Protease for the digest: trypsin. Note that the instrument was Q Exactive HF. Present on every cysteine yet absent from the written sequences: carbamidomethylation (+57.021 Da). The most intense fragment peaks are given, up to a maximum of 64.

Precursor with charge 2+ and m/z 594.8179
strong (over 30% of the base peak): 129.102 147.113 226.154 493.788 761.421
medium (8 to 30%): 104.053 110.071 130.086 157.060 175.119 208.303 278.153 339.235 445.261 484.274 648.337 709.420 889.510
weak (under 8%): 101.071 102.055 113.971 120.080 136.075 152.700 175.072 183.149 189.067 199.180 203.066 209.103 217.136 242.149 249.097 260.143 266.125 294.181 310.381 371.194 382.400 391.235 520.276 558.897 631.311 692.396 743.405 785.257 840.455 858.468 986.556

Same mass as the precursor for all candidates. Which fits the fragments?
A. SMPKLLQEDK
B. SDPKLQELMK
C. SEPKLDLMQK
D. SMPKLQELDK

B
A count of matched b and y ions gives 1 for A, 11 for B, 1 for C and 1 for D.

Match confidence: secure, 99%
Labelled peaks: 101.071 -> imm Q, 102.055 -> imm E, 104.053 -> imm M, 129.102 -> y1-H2O, 130.086 -> y1-NH3, 147.113 -> y1, 175.072 -> a2, 203.066 -> b2, 226.154 -> internal PK, 242.149 -> internal LQ, 260.143 -> y2-H2O, 278.153 -> y2, 339.235 -> internal PKL, 371.194 -> internal LQE, 391.235 -> y3, 445.261 -> y7²⁺, 484.274 -> internal LQEL, 493.788 -> y8²⁺, 520.276 -> y4, 631.311 -> y5-NH3, 648.337 -> y5, 709.420 -> internal PKLQEL, 743.405 -> y6-H2O, 761.421 -> y6, 889.510 -> y7, 986.556 -> y8